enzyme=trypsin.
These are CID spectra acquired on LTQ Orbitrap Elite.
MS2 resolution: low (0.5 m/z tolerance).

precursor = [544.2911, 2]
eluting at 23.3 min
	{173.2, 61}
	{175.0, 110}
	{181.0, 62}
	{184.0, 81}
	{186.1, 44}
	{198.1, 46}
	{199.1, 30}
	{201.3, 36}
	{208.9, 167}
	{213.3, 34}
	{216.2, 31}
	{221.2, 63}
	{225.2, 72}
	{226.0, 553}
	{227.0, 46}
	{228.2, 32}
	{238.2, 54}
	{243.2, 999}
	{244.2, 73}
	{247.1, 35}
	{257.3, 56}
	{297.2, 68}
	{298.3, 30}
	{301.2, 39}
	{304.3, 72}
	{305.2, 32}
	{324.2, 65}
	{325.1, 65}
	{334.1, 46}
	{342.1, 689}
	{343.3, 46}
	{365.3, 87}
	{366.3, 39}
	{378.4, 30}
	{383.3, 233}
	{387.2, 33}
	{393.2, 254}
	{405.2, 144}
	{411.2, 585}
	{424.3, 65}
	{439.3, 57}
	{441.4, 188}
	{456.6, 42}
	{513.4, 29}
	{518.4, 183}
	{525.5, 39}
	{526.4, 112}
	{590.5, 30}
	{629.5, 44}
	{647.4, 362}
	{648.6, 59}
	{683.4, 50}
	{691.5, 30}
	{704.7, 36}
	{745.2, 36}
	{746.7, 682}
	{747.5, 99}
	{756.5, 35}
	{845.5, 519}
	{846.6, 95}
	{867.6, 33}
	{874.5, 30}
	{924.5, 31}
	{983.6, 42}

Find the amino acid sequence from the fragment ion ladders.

The neutral mass calculated from the precursor m/z 544.2911 and charge 2+ is 1086.568 Da.

y series, read from the C-terminus, starting from water plus a proton (19.018):
y1 175.0: +156.0 = R
y2 304.3: +129.3 = E
y3 405.2: +100.9 = T
y4 518.4: +113.2 = L/I
y5 647.4: +129.0 = E
y6 746.7: +99.3 = V
y7 845.5: +98.8 = V
From the end of the y ladder to the whole peptide (MH+): 242.1 = maybe E + L/I, or K/Q + N; order not shown

b series, N-terminal residue first, counted from a proton (1.007):
b2 243.2: +242.2 = maybe E + L/I, or K/Q + N; order not shown
b3 342.1: +98.9 = V
b4 441.4: +99.3 = V
b6 683.4: +242.0 = maybe E + L/I, or K/Q + N; order not shown
MH+ less water exceeds the last b ion by 386.2, corresponding to residues not identified by this step

So far the sequence reads [242.2 Da]VVELTER, with masses in place of the unread parts. L is written for L/I.

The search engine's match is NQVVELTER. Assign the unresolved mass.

242.2: NQ, 242.102 by calculation
Peptide mass: 1086.567 Da (calculated).

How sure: confident
Annotation:
- y1, 175.0
- b2-18, 225.2
- b2-17, 226.0
- b2, 243.2
- y2, 304.3
- b3-17, 325.1
- b3, 342.1
- y3-18, 387.2
- y3, 405.2
- b4-17, 424.3
- b4, 441.4
- y4, 518.4
- y5-18, 629.5
- y5, 647.4
- y5 13C, 648.6
- b6, 683.4
- y6, 746.7
- y6 13C, 747.5
- y7, 845.5
- y7 13C, 846.6